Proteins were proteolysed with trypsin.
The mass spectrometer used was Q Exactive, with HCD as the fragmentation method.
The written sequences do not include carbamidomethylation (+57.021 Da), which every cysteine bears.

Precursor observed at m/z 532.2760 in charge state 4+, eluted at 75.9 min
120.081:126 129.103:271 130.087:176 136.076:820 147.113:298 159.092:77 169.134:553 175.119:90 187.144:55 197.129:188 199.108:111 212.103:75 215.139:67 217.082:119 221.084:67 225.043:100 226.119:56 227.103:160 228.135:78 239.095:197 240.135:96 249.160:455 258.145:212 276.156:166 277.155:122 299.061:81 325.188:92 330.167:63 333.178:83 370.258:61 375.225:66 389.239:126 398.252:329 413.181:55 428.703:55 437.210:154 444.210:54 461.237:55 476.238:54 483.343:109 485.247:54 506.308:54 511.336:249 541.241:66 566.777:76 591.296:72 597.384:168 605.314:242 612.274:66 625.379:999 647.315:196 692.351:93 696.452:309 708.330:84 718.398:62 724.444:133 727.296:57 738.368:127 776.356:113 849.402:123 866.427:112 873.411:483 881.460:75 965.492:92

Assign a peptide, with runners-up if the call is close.
  LYPNKDYHTLYISEIEK, 0.99

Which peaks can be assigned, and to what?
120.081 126 ?
129.103 271 y1-H2O
130.087 176 y1-NH3
136.076 820 imm. Y
147.113 298 y1
159.092 77 ?
169.134 553 ?
175.119 90 ?
187.144 55 ?
197.129 188 ?
199.108 111 ?
212.103 75 ?
215.139 67 ?
217.082 119 ?
221.084 67 ?
225.043 100 ?
226.119 56 ?
227.103 160 ?
228.135 78 ?
239.095 197 ?
240.135 96 ?
249.160 455 a2
258.145 212 y2-H2O
276.156 166 y2
277.155 122 b2
299.061 81 ?
325.188 92 ?
330.167 63 int. ISE
333.178 83 ?
370.258 61 ?
375.225 66 ?
389.239 126 y3
398.252 329 ?
413.181 55 ?
428.703 55 ?
437.210 154 ?
444.210 54 ?
461.237 55 ?
476.238 54 ?
483.343 109 ?
485.247 54 ?
506.308 54 ?
511.336 249 ?
541.241 66 ?
566.777 76 b9^2
591.296 72 ?
597.384 168 ?
605.314 242 y5
612.274 66 ?
625.379 999 ?
647.315 196 ?
692.351 93 ?
696.452 309 ?
708.330 84 ?
718.398 62 y6
724.444 133 ?
727.296 57 ?
738.368 127 ?
776.356 113 ?
849.402 123 ?
866.427 112 ?
873.411 483 ?
881.460 75 y7
965.492 92 ?
Probable co-eluting peptide: RGIAINVPEWQADK (3+, m/z 532.95): 333.178 y3 | 398.252 b4 | 461.237 y4 | 511.336 b5 | 625.379 b6 | 647.315 y5 | 724.444 b7 | 776.356 y6 | 873.411 y7